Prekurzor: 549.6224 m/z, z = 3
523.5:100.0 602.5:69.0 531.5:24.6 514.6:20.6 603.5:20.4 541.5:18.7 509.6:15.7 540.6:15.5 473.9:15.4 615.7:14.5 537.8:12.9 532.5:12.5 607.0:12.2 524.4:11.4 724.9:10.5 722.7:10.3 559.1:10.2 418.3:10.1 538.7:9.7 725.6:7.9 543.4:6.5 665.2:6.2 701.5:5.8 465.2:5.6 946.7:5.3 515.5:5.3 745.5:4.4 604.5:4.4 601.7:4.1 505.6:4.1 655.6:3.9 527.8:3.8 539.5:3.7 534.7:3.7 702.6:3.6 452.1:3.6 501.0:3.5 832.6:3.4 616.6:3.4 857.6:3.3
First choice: FGRPESASNVAIVDGK (secure, 99%)
Chemical formula: C71H115N21O24 | Calculated monoisotopic mass: 1645.8424 Da | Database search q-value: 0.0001 | Protein: 4-coumarate--CoA ligase (SELMODRAFT_179406, D8SG02) | Species: Selaginella moellendorffii | Observed mass: 1645.845 Da | Order taken from the database: F1-A7, G15-K16
Peak labels: b10++ = 523.5, y6 = 602.5, y5 = 531.5, y6 isotope = 603.5, b9++ = 473.9, b12++ = 615.7, b14++ = 722.7, b11++ = 559.1, y4 = 418.3, b13++ = 665.2, y7 = 701.5, b9 = 946.7, b7 = 745.5, y9++ = 452.1, b8 = 832.6

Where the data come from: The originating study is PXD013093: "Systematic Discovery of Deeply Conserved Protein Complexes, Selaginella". The sample material stems from Selaginella moellendorffii. Sample conditions: run type: fraction series; material: green tissue; extract: native protein extract, size exclusion chromatography; fraction: SEC fraction 26. The digest was prepared with trypsin. Instrument used: Orbitrap Fusion Lumos. The fragment scans are low resolution (about ±0.5 m/z).